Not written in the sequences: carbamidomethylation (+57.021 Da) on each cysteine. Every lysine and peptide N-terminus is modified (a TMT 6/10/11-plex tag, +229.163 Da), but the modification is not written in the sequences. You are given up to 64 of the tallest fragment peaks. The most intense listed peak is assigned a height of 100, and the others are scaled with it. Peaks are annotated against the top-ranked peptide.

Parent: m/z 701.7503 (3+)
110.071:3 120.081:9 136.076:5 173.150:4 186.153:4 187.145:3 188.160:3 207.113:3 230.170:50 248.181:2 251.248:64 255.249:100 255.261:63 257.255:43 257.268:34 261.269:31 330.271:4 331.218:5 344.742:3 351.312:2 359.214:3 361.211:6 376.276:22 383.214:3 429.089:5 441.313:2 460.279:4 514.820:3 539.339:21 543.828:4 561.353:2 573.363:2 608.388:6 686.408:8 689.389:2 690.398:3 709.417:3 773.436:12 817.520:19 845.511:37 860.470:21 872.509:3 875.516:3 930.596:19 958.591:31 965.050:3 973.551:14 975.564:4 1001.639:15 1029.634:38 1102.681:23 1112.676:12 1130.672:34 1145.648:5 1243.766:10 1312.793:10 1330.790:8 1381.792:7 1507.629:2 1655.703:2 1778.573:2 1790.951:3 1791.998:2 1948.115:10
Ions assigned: 120.08 imm F, 136.08 imm Y, 230.17 cleaved tag, 331.22 a1, 359.21 b1, 376.28 y1, 539.34 y2, 686.41 y3, 709.42 b9++, 773.44 y4, 817.52 a3, 845.51 b3, 860.47 y5, 930.60 a4, 958.59 b4, 973.55 y6, 1001.64 a5, 1029.63 b5, 1102.68 a6, 1112.68 b6-H2O, 1130.67 b6, 1145.65 y8, 1243.77 b7, 1312.79 b8-H2O, 1330.79 b8
Sequence: EKELATISSFYK
Match probability: 0.99
Mods: only the fixed ones; Molecular formula: C89[13C]12H162N17[15N]3O27; Precursor error: +2.8 ppm; Matched intensity: 49%; Bond coverage: 10 of 11; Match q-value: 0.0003; Taxon: Cyprinodon variegatus; Measured neutral mass: 2102.229 Da

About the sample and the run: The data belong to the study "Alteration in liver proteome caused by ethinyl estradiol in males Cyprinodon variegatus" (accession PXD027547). Organism: Cyprinodon variegatus. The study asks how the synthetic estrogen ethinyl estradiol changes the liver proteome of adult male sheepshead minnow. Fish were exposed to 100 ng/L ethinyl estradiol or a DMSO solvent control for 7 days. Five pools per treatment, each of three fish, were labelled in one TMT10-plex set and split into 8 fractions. The sample: run type: fraction series; material: liver; sex: male; TMT mix: 5 ethinyl estradiol 100 ng/L pools and 5 solvent control (DMSO) pools; time: 7 days exposure. Digestion was done with trypsin. Acquired on LTQ Orbitrap Elite.